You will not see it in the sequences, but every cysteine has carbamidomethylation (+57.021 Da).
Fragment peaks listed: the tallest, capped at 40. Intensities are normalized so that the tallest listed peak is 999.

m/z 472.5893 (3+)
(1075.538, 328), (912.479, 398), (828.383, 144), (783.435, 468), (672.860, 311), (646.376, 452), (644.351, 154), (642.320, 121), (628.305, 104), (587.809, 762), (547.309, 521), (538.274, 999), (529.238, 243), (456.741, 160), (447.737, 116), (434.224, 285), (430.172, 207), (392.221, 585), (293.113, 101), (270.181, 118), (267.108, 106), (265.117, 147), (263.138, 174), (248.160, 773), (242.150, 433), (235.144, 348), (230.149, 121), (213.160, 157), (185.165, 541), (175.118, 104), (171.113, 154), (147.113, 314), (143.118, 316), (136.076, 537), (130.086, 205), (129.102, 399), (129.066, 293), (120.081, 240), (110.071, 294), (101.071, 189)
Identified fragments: 101.071 [a2]; 110.071 [imm H]; 129.066 [b2]; 129.102 [y1-H2O]; 130.086 [y1-NH3]; 136.076 [imm Y]; 143.118 [int. GL-CO]; 147.113 [y1]; 171.113 [int. GL]; 185.165 [int. LV-CO]; 213.160 [int. LV]; 230.149 [y2-H2O]; 235.144 [int. VY-CO]; 242.150 [b3]; 248.160 [y2]; 263.138 [int. VY]; 265.117 [int. YE-CO]; 267.108 [int. EH]; 270.181 [int. GLV]; 293.113 [int. YE]; 392.221 [y7²⁺]; 430.172 [int. YEH]; 434.224 [y4]; 447.737 [y8-H2O²⁺]; 456.741 [y8²⁺]; 529.238 [int. VYEH]; 538.274 [y9²⁺]; 547.309 [y5]; 587.809 [y10²⁺]; 644.351 [y11²⁺]; 646.376 [y6]; 672.860 [y12²⁺]; 783.435 [y7]; 912.479 [y8]; 1075.538 [y9]
Interpretation: AGLVYEHVLGETK
Reliability: 0.99
Elemental formula: C64H102N16O20
Precursor error: +0.3 ppm
Explained intensity: 94%
Measured neutral mass: 1414.746 Da

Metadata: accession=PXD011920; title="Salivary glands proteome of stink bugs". Salivary glands of four mature females per species dissected, sonicated in extraction buffer, centrifuged; reduced, alkylated, 2D Clean-Up Kit, in-solution trypsin digestion; nanoLC-ESI Q Exactive Plus, positive mode. The sample: material: salivary glands (mature females); extract: soluble protein, trypsin digest. Protein cleavage by trypsin. These spectra were measured on Q Exactive Plus.